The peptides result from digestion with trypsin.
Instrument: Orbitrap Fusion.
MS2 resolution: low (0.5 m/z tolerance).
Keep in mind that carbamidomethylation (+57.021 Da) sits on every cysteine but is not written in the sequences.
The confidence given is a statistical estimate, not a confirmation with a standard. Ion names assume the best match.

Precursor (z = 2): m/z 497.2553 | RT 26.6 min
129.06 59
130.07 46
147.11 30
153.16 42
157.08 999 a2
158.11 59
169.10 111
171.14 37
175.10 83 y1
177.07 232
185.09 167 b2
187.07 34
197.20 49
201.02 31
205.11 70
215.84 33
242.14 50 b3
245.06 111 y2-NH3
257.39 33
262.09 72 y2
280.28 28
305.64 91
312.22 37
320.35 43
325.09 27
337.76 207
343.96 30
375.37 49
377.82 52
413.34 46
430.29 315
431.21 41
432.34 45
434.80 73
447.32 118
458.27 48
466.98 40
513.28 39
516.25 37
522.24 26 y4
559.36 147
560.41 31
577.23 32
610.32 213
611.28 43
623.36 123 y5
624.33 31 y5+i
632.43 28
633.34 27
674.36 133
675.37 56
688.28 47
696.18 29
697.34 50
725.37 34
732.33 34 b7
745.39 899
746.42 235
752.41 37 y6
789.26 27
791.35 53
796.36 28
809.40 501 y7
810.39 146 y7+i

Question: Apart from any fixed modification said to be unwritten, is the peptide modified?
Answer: Yes. Modification list: oxidation on M6.

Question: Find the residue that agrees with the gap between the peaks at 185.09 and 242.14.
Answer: Subtraction gives 57.05, which matches the residue mass of glycine (G) (57.02).

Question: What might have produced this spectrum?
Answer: AIGETM[Oxidation]LSR - very high, 99%

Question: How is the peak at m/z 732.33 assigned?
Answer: The ion observed at m/z 732.33 is b7. It represents the first 7 residues (AIGETML), charge 1+.

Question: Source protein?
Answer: 4-aminobutyrate aminotransferase (gabT, I7FWM6), residues 350 to 358.

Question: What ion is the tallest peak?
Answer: Peak m/z 157.08 -> a2: the first 2 residues (AI), charge 1+, minus CO.

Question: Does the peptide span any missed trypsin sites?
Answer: The peptide contains none.